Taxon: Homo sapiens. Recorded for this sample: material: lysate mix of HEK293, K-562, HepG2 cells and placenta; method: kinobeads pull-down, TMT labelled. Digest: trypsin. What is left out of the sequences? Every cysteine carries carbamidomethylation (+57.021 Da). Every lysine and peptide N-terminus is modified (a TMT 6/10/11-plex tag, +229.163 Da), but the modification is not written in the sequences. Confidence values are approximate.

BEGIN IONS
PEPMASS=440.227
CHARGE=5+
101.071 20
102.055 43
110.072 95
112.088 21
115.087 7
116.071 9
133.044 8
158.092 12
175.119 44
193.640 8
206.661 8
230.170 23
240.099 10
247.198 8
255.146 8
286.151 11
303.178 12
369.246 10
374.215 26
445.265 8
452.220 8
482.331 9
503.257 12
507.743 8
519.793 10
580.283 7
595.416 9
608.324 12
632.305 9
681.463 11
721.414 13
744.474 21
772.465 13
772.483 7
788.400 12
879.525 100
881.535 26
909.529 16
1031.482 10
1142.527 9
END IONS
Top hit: RILCHEQQDREEAQR
Confidence: confident
Modifications: only the fixed ones
Chemical formula: C86[13C]4H150N31[15N]O30S
Explained intensity: 70%
Bond coverage: 12 of 14
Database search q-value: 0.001
Source protein: Serine/threonine-protein kinase 16 (STK16, O75716)
Protein positions: 50-64
Taxon: Homo sapiens
Precursor neutral mass: 2196.099 Da
Assigned peaks: 101.071 = immonium Q; 102.055 = immonium E; 110.072 = immonium H; 112.088 = immonium R-NH3; 133.044 = immonium C(cam); 158.092 = y1-NH3; 175.119 = y1; 193.640 = b1 2+; 230.170 = cleaved tag; 286.151 = y2-NH3; 303.178 = y2; 374.215 = y3; 452.220 = y7 2+; 482.331 = b2-NH3; 503.257 = y4; 507.743 = y8-NH3 2+; 519.793 = b6 2+; 580.283 = y9 2+; 595.416 = b3-NH3; 632.305 = y5; 744.474 = a4; 772.465 = b4; 788.400 = y6; 881.535 = a5; 909.529 = b5; 1031.482 = y8; 1142.527 = y9-NH3